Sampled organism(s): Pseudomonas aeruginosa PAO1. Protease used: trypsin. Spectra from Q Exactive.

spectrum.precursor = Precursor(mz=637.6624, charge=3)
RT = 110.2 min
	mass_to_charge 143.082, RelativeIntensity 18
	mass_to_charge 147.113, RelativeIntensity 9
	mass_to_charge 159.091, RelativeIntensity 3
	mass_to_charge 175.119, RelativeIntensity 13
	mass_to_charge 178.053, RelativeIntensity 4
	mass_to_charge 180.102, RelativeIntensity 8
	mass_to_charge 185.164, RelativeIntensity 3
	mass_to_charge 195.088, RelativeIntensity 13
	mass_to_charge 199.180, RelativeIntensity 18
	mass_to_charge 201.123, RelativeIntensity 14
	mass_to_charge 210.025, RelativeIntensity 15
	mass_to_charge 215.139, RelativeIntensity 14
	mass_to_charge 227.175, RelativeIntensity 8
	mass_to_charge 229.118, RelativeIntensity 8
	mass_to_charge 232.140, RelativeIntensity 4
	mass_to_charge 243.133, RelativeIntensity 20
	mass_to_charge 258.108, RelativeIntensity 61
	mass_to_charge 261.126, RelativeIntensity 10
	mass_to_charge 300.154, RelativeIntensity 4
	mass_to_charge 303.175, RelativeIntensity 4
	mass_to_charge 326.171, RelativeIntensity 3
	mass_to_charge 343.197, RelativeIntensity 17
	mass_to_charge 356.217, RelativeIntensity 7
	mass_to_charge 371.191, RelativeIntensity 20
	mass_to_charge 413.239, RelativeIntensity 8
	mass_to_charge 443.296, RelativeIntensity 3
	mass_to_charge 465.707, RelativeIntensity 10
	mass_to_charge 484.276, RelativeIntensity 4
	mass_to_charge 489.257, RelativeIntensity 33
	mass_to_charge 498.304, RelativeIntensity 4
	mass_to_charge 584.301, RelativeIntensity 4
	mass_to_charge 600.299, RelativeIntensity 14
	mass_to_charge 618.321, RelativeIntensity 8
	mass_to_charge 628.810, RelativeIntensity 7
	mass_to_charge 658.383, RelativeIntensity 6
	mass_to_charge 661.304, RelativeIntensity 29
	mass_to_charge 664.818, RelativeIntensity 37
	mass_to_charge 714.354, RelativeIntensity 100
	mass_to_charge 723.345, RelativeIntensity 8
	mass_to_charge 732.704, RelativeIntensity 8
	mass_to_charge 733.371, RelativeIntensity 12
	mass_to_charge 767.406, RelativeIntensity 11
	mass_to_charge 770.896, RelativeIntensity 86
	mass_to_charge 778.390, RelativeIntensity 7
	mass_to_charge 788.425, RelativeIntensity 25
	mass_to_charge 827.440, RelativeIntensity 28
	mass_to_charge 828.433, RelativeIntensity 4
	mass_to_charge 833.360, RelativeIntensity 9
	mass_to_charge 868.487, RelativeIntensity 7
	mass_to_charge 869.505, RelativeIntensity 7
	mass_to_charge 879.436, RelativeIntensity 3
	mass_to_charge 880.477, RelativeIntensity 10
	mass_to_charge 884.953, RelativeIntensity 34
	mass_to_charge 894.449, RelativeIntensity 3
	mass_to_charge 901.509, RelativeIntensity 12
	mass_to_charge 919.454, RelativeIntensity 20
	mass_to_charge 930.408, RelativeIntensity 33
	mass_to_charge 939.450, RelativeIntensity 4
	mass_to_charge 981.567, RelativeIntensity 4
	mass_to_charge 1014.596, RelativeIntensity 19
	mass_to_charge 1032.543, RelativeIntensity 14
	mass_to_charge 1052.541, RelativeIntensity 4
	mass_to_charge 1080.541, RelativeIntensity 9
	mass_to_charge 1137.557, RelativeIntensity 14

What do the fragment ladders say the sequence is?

Precursor at m/z 637.6624 and 3+, hence neutral mass 1909.965 Da.

For the y series, read from the C-terminus and start from water plus a proton (19.018):
y1 175.119: +156.101 = R
y2 232.140: +57.021 = G
y3 303.175: +71.035 = A
y4 489.257: +186.082 = W
y6 661.304: +172.047 = a gap that fits D + G (order open)
y8 833.360: +172.056 = a gap that fits D + G (order open)
y9 930.408: +97.048 = P
From: last y ion; to: whole peptide (MH+); difference: 980.56 = a gap of unknown composition

The b-ion series, read from the N-terminus, with a start of 1.007 (one proton):
b2 143.082: +142.075 = tentatively A + A
b3 258.108: +115.026 = D
b4 371.191: +113.083 = L/I
b5 484.276: +113.085 = L/I
b? 868.487: +384.211 = a gap of unknown composition
b? 981.567: +113.080 = L/I

Partial sequence: {142.075}DLL{384.211}LP{172.056}{172.047}WAGR. L is written for L/I.

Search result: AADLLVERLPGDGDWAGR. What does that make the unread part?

- AA: calculated 142.074, observed 142.075
- VER: calculated 384.212, observed 384.211
- GD: calculated 172.048, observed 172.056
- GD: calculated 172.048, observed 172.047
The whole peptide comes to 1909.965 Da, against 1909.965 measured.

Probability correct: 99%
Assignments: y13++ (714.354), y14++ (770.896), b3 (258.108), y12++ (664.818), y16++ (884.953), y4 (489.257), y9 (930.408), y6 (661.304), y15++ (827.440), b4 (371.191), internal LL-CO (199.180), b2 (143.082), a4 (343.197), y11++ (600.299), internal DL-CO (201.123), y1 (175.119), y9++ (465.707), y8 (833.360), internal LL (227.175), internal DL (229.118), internal ADLL (413.239), b8 (868.487), internal ADL (300.154), b5 (484.276), b9 (981.567), y2 (232.140), internal LVER (498.304), y3 (303.175), Imm-W (159.091)